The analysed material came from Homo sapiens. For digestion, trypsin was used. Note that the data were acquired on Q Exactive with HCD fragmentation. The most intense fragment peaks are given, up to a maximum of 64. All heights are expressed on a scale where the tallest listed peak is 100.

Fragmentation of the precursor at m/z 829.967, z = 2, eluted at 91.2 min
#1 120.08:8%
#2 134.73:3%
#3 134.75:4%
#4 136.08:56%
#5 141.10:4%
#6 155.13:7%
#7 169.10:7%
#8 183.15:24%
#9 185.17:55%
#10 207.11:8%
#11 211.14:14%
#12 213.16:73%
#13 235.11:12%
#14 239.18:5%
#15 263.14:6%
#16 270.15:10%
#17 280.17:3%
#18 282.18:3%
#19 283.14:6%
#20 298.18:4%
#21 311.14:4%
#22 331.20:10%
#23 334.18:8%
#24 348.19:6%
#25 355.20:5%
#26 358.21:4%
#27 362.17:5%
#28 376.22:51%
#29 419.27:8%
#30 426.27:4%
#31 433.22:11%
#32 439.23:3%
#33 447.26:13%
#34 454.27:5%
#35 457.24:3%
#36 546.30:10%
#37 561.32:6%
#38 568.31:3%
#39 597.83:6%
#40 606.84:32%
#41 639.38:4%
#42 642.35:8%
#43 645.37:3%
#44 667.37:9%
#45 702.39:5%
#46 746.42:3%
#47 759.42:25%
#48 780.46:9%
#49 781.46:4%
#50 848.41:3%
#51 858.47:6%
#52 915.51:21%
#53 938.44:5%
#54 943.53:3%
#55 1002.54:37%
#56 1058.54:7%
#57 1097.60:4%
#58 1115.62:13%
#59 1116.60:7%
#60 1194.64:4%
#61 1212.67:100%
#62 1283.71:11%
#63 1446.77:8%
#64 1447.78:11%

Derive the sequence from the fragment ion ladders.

Given a precursor m/z of 829.967 and a charge of 2+, the neutral mass equals 1657.919 Da.

Beginning at water plus a proton (19.018), read the y ions from the C-terminus:
y1 155.13: +136.11 = K(+8.01)
y2 270.15: +115.02 = D
y3 433.22: +163.07 = Y
y4 546.30: +113.08 = L/I
y5 645.37: +99.07 = V
y6 702.39: +57.02 = G
y7 759.42: +57.03 = G
y8 858.47: +99.05 = V
y9 915.51: +57.04 = G
y10 1002.54: +87.03 = S
y11 1115.62: +113.08 = L/I
y12 1212.67: +97.05 = P
y13 1283.71: +71.04 = A
y14 1446.77: +163.06 = Y
Intact peptide (MH+) less the final y ion: 212.16 = a gap, perhaps L/I + V

Start at 1.007 (a proton) and follow the b series from the N-terminus:
b2 213.16: +212.15 = a gap, perhaps L/I + V
b3 376.22: +163.06 = Y
b4 447.26: +71.04 = A

Sequence with mass gaps: [212.15 Da]YAPLSGVGGVLYDK[+8.0142]. L is written for L/I.

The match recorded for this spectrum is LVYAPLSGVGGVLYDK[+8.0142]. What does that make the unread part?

212.15 Da is LV, whose residues add up to 212.152.
Peptide mass: 1657.917 Da (calculated).

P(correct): 99%
Peaks accounted for: y12 (1212.67); b2 (213.16); immonium Y (136.08); a2 (185.17); b3 (376.22); y10 (1002.54); y12++ (606.84); y7 (759.42); internal-PL-CO (183.15); y9 (915.51); internal-PL (211.14); b4 (447.26); y11 (1115.62); internal-YA (235.11); y3 (433.22); y13 (1283.71); y14 13C (1447.78); y4 (546.30); y2 (270.15); y14 (1446.77); internal-VYA (334.18); internal-YA-CO (207.11); y13++ (642.35); a4 (419.27); y1 (155.13); internal-AP (169.10); y12-H2O++ (597.83); y8 (858.47); internal-VY (263.14); internal-PLSG (355.20); y6 (702.39); internal-PLSGV (454.27); internal-PLS (298.18); y11-H2O (1097.60); internal-AP-CO (141.10); b3-H2O (358.21); internal-APL (282.18); internal-PLS-H2O (280.17); y5 (645.37)